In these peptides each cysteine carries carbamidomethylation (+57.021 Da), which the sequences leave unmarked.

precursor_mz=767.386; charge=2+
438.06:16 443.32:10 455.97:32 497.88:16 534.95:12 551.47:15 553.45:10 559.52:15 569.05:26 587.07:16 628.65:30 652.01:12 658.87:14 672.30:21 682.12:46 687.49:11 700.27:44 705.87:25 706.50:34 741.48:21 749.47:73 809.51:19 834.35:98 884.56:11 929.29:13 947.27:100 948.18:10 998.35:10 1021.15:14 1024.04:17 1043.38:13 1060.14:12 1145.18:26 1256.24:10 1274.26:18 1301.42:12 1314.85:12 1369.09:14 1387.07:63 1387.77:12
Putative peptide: EDASALIQSTEEIK
Confidence: confident, 99%
PTMs: none; Formula: C64H108N16O27; Theoretical neutral mass: 1532.7570 Da; Matched intensity: 51%; Bonds covered: 5 of 13
Fragment ions: 455.97 b5-H2O | 569.05 b6-H2O | 587.07 b6 | 682.12 b7-H2O | 700.27 b7 | 706.50 y6 | 834.35 y7 | 929.29 y8-H2O | 947.27 y8 | 948.18 y8 13C | 998.35 b10-H2O | 1043.38 y9-NH3 | 1145.18 b11 | 1256.24 b12-H2O | 1274.26 b12

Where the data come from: Sample source (organism): Oryza sativa. Conditions of this sample: material: undifferentiated cultured cells; extract: tryptic digest; fraction: SCX fraction 1. The protein sample was treated with trypsin for digestion. Instrument: LTQ Orbitrap. Fragment masses are of low resolution, good to about 0.5 m/z.